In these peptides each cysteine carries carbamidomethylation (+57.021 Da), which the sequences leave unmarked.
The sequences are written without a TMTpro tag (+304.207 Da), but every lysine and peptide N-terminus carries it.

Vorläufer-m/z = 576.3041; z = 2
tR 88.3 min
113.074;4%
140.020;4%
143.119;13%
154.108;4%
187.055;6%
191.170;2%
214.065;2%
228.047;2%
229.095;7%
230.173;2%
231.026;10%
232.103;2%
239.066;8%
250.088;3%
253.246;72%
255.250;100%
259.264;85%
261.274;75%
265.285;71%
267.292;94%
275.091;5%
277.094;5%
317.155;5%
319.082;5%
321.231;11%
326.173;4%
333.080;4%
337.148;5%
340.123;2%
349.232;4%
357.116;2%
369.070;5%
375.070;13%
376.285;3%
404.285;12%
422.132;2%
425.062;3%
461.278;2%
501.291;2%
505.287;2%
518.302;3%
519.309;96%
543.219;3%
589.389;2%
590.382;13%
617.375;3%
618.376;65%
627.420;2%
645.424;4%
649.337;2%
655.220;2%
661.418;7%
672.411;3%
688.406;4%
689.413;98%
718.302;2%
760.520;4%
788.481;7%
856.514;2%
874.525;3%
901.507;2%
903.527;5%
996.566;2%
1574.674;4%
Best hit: VDVAVNCA, confident, 98%
Modified residues: only the fixed ones; Molecular formula: C42[13C]7H83N11[15N]2O16S; Calculated mass: 1150.5977 Da; Bonds covered: 6 of 7; Residues whose order the peaks leave open: C7-A8
Fragment assignments: 250.088 = y2 | 376.285 = a1 | 404.285 = b1 | 519.309 = b2 | 590.382 = a3 | 618.376 = b3 | 661.418 = a4 | 689.413 = b4 | 788.481 = b5

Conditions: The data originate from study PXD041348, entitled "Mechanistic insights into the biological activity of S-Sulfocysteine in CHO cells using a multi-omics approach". Source organism: Cricetulus griseus. Recorded for this sample: run type: fraction series; strain: CHO-K1 GS; material: cells; extract: tryptic peptides, high pH reversed-phase fraction; fraction: fraction 1. Protein cleavage by trypsin. The measurements were made on timsTOF Pro.